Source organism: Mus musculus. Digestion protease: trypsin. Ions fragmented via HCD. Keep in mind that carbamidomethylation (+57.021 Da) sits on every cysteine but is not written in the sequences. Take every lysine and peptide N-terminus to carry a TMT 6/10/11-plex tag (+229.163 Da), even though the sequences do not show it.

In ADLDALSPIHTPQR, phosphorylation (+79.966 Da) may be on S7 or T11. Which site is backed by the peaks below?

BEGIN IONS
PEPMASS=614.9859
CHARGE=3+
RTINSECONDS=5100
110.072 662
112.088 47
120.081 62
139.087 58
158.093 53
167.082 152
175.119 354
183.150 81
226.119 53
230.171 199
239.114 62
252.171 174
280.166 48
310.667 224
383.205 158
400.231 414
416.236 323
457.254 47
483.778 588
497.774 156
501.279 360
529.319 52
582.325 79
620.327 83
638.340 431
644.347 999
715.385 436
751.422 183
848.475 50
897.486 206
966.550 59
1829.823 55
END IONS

With the modification on S7 there is a fit to y4 at 501.279, y5 at 638.340 and y6 at 751.422; with it on T11 there is not. Answer: S7 (ADLDALS[+79.9663]PIHTPQR).

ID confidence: 0.99
Ion assignments: 110.072 is imm(H) | 112.088 is imm(R-17) | 158.093 is y1-17 | 175.119 is y1 | 226.119 is internal PQ | 230.171 is tag ion | 239.114 is internal HT | 310.667 is y5-18(2+) | 383.205 is y3-17 | 400.231 is y3 | 416.236 is b2 | 501.279 is y4 | 529.319 is b3 | 582.325 is precursor-98(3+) | 620.327 is y5-18 | 638.340 is y5 | 644.347 is b4 | 715.385 is b5 | 751.422 is y6 | 848.475 is y7 | 897.486 is b7-98